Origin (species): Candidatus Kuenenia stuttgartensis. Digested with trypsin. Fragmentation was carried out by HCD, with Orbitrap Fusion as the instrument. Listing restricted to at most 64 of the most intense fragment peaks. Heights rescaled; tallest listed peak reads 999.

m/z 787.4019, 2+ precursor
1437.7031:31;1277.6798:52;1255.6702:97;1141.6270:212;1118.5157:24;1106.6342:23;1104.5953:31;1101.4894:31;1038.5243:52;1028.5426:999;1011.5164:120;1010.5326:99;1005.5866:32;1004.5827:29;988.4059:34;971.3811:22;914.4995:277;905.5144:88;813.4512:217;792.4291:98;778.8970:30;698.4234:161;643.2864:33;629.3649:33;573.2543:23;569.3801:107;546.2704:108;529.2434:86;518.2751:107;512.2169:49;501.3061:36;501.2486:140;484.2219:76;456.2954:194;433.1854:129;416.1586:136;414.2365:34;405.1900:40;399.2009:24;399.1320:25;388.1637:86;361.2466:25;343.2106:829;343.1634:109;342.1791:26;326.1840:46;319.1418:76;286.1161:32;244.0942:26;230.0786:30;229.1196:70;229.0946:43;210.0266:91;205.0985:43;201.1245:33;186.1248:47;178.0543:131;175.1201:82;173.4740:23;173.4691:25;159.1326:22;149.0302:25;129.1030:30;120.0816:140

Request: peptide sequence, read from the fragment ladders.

Precursor m/z = 787.4019, charge = 2+, neutral mass = 1572.789 Da.

y ions: C-terminus first, starting mass water plus a proton (19.018):
y1 175.1201: +156.1023 = R
y3 343.2106: +168.0905 = a gap that fits A + P (order open)
y4 456.2954: +113.0848 = L/I
y5 569.3801: +113.0847 = L/I
y6 698.4234: +129.0433 = E
y7 813.4512: +115.0278 = D
y8 914.4995: +101.0483 = T
y9 1028.5426: +114.0431 = N
y10 1141.6270: +113.0844 = L/I
y11 1255.6702: +114.0432 = N
From the end of the y ladder to the whole peptide (MH+): 318.13 = a gap of unknown composition

b ladder from the N-terminus, baseline proton = 1.007:
b2 205.0985: +204.0912 = a gap that fits F + G (order open)
b3 319.1418: +114.0433 = N
b4 433.1854: +114.0436 = N
b5 546.2704: +113.0850 = L/I
b(n) 1118.5157: +572.2453 = a gap of unknown composition

Combined: <204.0912>NNLNTDELL<168.0905>R. These steps give only the mass of each gap. Leu and Ile weigh the same, so both are written L.

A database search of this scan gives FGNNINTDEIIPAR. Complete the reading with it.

FG accounts for the 204.0912 gap (calc. 204.090).
PA accounts for the 168.0905 gap (calc. 168.090).
The peptide's calculated mass is 1572.790 Da.

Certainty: 99%
Matched peaks:
- 175.1201: y1
- 343.2106: y3
- 456.2954: y4
- 569.3801: y5
- 698.4234: y6
- 813.4512: y7
- 914.4995: y8
- 1028.5426: y9
- 1141.6270: y10
- 1255.6702: y11
- 205.0985: b2
- 319.1418: b3
- 433.1854: b4
- 546.2704: b5
- 1118.5157: b10
- 326.1840: y3-17
- 1010.5326: y9-18
- 1011.5164: y9-17
- 416.1586: b4-17
- 529.2434: b5-17
- 643.2864: b6-17
- 988.4059: b9-17
- 1101.4894: b10-17
- 405.1900: a4
- 518.2751: a5
- 778.8970: prec-17(2+)
- 229.0946: internal-NN
- 286.1161: internal-GNN
- 342.1791: internal-NNI
- 399.2009: internal-GNNI
- 120.0816: F immonium